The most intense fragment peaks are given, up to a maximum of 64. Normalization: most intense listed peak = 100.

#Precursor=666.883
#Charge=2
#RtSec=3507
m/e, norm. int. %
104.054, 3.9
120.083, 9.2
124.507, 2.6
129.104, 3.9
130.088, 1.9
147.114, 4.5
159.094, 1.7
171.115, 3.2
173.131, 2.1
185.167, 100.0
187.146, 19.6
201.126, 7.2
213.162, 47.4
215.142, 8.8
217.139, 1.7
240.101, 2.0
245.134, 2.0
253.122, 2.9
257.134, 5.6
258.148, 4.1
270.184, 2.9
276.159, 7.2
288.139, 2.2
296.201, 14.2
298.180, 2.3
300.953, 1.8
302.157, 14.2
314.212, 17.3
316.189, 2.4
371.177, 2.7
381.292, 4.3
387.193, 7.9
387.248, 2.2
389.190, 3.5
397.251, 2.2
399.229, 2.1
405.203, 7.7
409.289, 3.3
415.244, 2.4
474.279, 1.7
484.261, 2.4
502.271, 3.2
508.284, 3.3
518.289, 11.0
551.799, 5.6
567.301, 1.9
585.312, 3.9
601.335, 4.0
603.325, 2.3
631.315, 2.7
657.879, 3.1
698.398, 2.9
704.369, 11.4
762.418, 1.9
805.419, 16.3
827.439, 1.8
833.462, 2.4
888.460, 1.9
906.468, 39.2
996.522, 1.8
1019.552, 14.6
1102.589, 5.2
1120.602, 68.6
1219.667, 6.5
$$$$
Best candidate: IVTLTTWLEEK
Estimated confidence: near certain
Modified residues: none; Elemental formula: C62H101N13O19; Theoretical neutral mass: 1331.7337 Da; Share of listed intensity explained: 83%; Cleavages seen: 10 of 10
Fragment annotation:
147.114 y1
276.159 y2
405.203 y3
518.289 y4
704.369 y5
805.419 y6
906.468 y7
1019.552 y8
1120.602 y9
1219.667 y10
213.162 b2
314.212 b3
129.104 y1-H2O
130.088 y1-NH3
258.148 y2-H2O
387.193 y3-H2O
888.460 y7-H2O
1102.589 y9-H2O
551.799 y9-H2O^2
601.335 y10-H2O^2
296.201 b3-H2O
409.289 b4-H2O
185.167 a2
657.879 precursor-H2O^2
173.131 int(VT-CO)
187.146 int(TL-CO)
201.126 int(VT)
215.142 int(TL)
288.139 int(TW)
298.180 int(TLT-H2O)
316.189 int(TLT)
371.177 int(TTW-H2O)
389.190 int(TTW)
502.271 int(LTTW)
159.094 imm W

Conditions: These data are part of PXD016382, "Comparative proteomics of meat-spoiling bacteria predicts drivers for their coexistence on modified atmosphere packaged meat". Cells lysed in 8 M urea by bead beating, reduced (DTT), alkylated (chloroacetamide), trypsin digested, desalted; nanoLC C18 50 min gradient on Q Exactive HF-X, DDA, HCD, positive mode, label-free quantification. Conditions of this sample: material: bacterial cells; medium: meat simulation medium; time: exponential growth phase. The proteins underwent trypsin digestion. Spectra were acquired by HCD fragmentation; the instrument was Q Exactive HF-X.